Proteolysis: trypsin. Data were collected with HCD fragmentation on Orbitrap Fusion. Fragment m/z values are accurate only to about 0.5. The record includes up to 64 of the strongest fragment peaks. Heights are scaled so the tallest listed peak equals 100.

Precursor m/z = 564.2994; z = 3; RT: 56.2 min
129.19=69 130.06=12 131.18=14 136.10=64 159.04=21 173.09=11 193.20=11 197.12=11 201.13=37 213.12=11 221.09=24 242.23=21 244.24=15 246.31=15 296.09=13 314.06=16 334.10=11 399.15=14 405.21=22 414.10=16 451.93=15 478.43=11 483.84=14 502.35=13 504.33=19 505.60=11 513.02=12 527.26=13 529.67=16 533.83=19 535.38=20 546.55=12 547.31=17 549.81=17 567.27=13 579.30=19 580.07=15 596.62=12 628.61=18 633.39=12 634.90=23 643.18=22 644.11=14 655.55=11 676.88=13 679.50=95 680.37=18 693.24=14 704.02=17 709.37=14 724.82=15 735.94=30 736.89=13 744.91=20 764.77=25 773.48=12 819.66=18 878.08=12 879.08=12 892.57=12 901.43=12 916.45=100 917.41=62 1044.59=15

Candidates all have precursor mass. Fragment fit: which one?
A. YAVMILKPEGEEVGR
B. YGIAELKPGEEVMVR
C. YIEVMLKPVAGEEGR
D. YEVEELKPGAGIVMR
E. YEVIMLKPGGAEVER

B fits best. Totals of matched b and y ions: 6 for A, 16 for B, 4 for C, 4 for D and 3 for E.

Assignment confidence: 0.99
Marked peaks: 504.33 is y4, 633.39 is y5, 916.45 is y8, 1044.59 is y9, 579.30 is y10 2+, 679.50 is y12 2+, 735.94 is y13 2+, 221.09 is b2, 334.10 is b3, 709.37 is b13 2+, 405.21 is y3 or b4, 634.90 is b12-H2O 2+ or y11-H2O 2+, 136.10 is immonium Y, 917.41 is y8 13C